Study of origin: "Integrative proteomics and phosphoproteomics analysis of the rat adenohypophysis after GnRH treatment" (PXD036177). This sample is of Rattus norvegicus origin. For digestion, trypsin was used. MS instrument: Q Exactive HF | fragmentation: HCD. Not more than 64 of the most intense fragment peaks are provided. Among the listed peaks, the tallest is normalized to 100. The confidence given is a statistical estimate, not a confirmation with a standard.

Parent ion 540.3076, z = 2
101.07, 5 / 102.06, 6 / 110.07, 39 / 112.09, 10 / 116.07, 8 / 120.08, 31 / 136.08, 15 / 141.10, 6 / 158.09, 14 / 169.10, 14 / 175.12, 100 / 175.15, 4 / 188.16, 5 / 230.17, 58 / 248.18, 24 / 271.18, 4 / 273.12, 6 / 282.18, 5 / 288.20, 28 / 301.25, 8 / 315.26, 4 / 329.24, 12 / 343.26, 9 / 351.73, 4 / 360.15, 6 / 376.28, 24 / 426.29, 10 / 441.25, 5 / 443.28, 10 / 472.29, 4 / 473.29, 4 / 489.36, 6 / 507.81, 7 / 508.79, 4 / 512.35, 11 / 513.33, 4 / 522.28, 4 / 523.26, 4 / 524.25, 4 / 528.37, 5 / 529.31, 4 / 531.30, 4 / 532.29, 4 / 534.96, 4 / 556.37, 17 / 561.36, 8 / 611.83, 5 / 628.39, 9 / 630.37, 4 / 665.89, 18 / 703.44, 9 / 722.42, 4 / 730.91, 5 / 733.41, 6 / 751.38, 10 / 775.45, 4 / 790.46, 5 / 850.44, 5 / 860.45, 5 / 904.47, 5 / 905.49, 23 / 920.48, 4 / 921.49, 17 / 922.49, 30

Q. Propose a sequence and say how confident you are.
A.
  [+229.1629]-VNLFSDR: 99%

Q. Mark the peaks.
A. 112.09 immonium R-17, 120.08 immonium F, 158.09 y1-17, 175.12 y1, 230.17 tag ion, 273.12 y2-17, 301.25 a1, 329.24 b1, 360.15 y3-17, 443.28 b2, 524.25 y4, 528.37 a3, 531.30 precursor-18(2+), 556.37 b3, 703.44 b4, 751.38 y6, 790.46 b5, 905.49 b6

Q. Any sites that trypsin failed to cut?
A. None.